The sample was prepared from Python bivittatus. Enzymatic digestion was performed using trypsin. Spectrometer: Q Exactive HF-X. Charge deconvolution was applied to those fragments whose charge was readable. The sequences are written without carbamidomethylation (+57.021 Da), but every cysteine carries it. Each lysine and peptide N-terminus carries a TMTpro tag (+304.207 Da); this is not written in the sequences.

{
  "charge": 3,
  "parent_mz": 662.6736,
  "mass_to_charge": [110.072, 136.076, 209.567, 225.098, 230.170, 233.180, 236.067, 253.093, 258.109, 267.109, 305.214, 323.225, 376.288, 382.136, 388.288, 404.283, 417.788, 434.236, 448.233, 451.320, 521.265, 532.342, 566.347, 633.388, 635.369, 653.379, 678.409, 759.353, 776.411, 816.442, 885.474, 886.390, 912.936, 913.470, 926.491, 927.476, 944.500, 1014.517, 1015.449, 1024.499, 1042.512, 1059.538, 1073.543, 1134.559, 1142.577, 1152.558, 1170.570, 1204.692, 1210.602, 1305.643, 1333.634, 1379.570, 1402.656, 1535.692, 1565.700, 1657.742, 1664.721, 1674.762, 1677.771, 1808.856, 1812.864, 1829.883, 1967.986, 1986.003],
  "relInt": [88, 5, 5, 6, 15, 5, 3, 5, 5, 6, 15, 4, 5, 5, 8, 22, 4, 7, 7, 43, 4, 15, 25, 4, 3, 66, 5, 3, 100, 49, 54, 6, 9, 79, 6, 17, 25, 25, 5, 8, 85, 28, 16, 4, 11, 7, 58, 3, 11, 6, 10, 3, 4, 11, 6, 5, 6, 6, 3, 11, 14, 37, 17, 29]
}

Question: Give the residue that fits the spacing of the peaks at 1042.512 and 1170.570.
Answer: The difference is 128.058, which corresponds to glutamine (Q), residue mass 128.059.

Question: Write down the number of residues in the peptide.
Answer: Length: 11 residues.

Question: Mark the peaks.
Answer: 451.320 -> y1 +K, 566.347 -> y2 +D, 653.379 -> y3 +S, 816.442 -> y4 +Y, 944.500 -> y5 +Q, 1073.543 -> y6 +E, 1210.602 -> y7 +H, 404.283 -> b1 +V, 532.342 -> b2 +Q, 776.411 -> b4 +ED, 913.470 -> b5 +H, 1042.512 -> b6 +E, 1170.570 -> b7 +Q, 1333.634 -> b8 +Y, 1535.692 -> b10 +SD, 635.369 -> y3-18, 926.491 -> y5-18, 927.476 -> y5-17, 1565.700 -> y10-17, 448.233 -> b5-18^2, 1024.499 -> b6-18, 1152.558 -> b7-18, 1402.656 -> b9-18, 376.288 -> a1, 633.388 -> a3, 885.474 -> a5, 1014.517 -> a6, 1142.577 -> a7, 1305.643 -> a8, 1986.003 -> p, 225.098 -> internal DH-28, 253.093 -> internal DH, 258.109 -> internal QE, 267.109 -> internal HE, 382.136 -> internal EDH, 110.072 -> H immonium, 136.076 -> Y immonium, 305.214 -> cleaved tag

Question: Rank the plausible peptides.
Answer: VQEDHEQYSDK [confident]

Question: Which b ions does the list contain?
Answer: b1, b2, b4, b5, b6, b7, b8 and b10.

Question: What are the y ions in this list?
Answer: y1, y2, y3, y4, y5, y6 and y7.

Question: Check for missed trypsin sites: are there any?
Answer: Zero missed sites.